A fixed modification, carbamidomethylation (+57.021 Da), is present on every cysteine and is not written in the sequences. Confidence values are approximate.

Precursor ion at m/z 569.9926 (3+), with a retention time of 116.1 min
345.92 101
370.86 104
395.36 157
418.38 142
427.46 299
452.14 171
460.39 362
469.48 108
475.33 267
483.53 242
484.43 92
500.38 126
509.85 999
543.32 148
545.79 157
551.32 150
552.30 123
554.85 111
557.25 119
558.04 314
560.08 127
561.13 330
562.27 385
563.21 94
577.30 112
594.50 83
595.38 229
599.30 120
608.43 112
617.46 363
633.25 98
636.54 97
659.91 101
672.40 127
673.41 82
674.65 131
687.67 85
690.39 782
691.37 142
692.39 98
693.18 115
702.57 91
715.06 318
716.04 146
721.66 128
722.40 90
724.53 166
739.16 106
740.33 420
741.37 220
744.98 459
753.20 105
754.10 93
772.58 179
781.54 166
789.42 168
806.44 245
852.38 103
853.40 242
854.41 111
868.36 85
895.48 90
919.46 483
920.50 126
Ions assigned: 395.36 -> y8^2+, 418.38 -> y4, 460.39 -> b8^2+, 475.33 -> y5, 562.27 -> y6, 563.21 -> y6 M+1, 617.46 -> b11^2+, 672.40 -> y7-H2O, 674.65 -> b13^2+, 690.39 -> y7, 781.54 -> b15^2+, 789.42 -> y8, 806.44 -> b7, 919.46 -> b8, 920.50 -> b8 M+1
Possible sequences:
- HVLIIDDLVQSGGTLK [confident, 99%]
Molecular formula: C76H130N20O24; Cleavages seen: 8 of 15; Measured neutral mass: 1706.956 Da; Order not shown by the fragments: H1-D7, T14-L15

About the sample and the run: Origin (species): Magallana gigas. Recorded for this sample: material: gill mitochondria; extract: phosphoprotein-enriched mitochondrial proteins. Cleavage enzyme: trypsin. Note that fragmentation was by CID. Low-resolution MS/MS; allow 0.5 m/z on fragment masses.